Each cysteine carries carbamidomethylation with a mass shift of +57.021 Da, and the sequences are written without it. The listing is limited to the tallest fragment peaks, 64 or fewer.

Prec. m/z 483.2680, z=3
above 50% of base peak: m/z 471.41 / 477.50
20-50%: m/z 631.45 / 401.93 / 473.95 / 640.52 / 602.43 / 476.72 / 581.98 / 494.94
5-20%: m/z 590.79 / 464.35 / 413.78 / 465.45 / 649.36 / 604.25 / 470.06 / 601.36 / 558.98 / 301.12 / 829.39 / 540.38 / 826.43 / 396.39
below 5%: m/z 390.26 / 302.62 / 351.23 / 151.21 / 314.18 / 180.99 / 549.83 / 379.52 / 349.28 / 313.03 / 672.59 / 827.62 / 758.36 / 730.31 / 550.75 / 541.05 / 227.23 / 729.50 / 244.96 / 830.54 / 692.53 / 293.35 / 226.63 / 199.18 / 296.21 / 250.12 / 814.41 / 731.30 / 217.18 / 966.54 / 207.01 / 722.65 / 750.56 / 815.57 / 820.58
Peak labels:
  477.50 prec-H2O^3
  401.93 y11^3
  640.52 b12-H2O^2
  602.43 y11^2
  494.94 y9^2
  590.79 b11-H2O^2
  464.35 y4
  413.78 y8^2
  649.36 b12^2
  604.25 b5-H2O
  601.36 y5
  558.98 y10^2
  301.12 y5^2
  829.39 b8-H2O
  540.38 b10-H2O^2
  826.43 y8
  351.23 y3
  151.21 y1
  314.18 b3-H2O
  672.59 y6
  827.62 y8 isotope
  758.36 b7-H2O
  729.50 y7
  244.96 b2
  830.54 b8-H2O isotope
ID: EDSQR(+6)PGAHLTVK(+4)
Assignment confidence: confident, 99%
Also possible: none in contention
Elemental formula: C54[13C]6H96[2H]4N20O21; Theoretical neutral mass: 1446.7824 Da; Mass error: -0.2 ppm; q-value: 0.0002; Measured neutral mass: 1446.782 Da

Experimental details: The specimen is from Homo sapiens. Recorded for this sample: strain: Flp-In T-REx 293; material: cells; time: 3 h induction. Proteolysis was carried out with trypsin. For these measurements the instrument was LTQ Orbitrap Elite. Low-resolution MS/MS; allow 0.5 m/z on fragment masses.